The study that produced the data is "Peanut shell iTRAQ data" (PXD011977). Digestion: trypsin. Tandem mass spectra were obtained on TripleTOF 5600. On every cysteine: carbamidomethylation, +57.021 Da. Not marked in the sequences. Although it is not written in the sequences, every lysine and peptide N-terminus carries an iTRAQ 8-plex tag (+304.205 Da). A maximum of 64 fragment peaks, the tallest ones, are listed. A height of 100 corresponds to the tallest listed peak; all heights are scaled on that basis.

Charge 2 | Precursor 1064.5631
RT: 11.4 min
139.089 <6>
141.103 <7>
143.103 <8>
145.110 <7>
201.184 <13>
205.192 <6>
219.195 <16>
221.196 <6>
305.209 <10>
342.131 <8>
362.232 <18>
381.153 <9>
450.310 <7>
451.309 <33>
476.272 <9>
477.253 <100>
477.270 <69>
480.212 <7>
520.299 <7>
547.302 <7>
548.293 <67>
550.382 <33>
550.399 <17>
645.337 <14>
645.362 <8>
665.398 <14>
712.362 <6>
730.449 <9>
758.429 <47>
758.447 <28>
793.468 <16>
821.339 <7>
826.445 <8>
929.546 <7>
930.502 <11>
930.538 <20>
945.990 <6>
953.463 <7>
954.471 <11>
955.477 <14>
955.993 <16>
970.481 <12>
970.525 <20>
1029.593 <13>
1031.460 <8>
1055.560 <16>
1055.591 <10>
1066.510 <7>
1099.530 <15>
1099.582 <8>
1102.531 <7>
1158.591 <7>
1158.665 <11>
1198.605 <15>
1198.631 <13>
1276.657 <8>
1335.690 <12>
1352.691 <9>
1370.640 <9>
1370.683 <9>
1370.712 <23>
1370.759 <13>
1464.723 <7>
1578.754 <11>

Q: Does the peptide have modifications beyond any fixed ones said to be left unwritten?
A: Negative.

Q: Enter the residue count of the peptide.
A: Number of residues: 14.

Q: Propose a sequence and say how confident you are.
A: GDAPLPDEVHQDVK
Estimated confidence: 0.99

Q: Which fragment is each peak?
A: 305.209 [intact tag] | 362.232 [b1] | 451.309 [y1] | 477.253 [b2] | 520.299 [a3] | 548.293 [b3] | 550.382 [y2] | 645.362 [b4] | 665.398 [y3] | 758.429 [b5] | 793.468 [y4] | 826.445 [y12^2+] | 930.538 [y5] | 970.525 [b7] | 1029.593 [y6] | 1055.560 [parent-H2O^2+] | 1099.530 [b8] | 1198.631 [b9] | 1335.690 [b10] | 1352.691 [y9-H2O] | 1370.712 [y9] | 1578.754 [b12]

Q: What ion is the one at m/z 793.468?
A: Ion y4 is the peak at m/z 793.468: the last 4 residues (QDVK), charge 1+.

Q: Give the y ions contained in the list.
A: y1, y2, y3, y4, y5, y6, y9 and y12.

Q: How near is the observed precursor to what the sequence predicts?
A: Computed m/z 1064.5784, giving -14.3 ppm error.

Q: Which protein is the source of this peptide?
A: Ara h 8 allergen isoform (Ahy_Scaffold6g108211, B0YIU5), residues 123 to 136; it is shared, with other genes numbering 1.